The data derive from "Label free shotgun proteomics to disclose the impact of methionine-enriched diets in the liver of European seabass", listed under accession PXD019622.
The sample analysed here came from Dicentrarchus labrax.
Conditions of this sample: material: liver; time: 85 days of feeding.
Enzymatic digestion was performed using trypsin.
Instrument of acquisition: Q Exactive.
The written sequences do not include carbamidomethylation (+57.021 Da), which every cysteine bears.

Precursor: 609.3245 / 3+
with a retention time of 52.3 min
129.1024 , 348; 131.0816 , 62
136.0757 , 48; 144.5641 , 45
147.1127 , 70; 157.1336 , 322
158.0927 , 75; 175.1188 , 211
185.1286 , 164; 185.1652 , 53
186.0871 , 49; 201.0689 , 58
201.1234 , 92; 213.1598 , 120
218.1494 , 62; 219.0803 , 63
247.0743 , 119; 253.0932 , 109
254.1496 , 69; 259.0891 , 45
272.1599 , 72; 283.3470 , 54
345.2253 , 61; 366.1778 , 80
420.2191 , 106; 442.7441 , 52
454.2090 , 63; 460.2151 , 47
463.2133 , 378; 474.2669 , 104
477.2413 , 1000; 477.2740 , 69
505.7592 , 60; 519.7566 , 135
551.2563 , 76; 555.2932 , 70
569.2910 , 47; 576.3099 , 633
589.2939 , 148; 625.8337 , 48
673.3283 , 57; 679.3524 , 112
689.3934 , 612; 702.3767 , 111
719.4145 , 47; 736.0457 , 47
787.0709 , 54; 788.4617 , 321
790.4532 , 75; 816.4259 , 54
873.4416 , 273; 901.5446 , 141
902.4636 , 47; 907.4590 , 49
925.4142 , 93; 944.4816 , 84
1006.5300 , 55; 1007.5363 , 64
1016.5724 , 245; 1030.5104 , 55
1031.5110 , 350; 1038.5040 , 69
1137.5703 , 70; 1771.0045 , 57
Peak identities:
477.24 → y_5
576.31 → y_6
689.39 → y_7
463.21 → b_8(2+)
788.46 → y_8
1016.57 → y_10
175.12 → y_1
901.54 → y_9
519.76 → b_9(2+)
213.16 → internal IV
247.07 → b_2
253.09 → internal HD
420.22 → y_4
925.41 → b_8
366.18 → internal IHD
158.09 → y_1-NH3
790.45 → y_15(2+)
1137.57 → b_10
1038.50 → b_9
454.21 → b_8-H2O(2+)
219.08 → a_2
673.33 → b_6
185.17 → internal IV-CO
186.09 → internal GQ
625.83 → b_11(2+)
460.22 → y_5-NH3
569.29 → b_10(2+)
Interpretation: MDKGQIHDIVLVGGSTR (confident, 99%)
Explained intensity: 58%; Cleavages seen: 10 of 16; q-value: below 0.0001; Order not fixed by the main ion series: M1-D2, K3-I6, G14-T16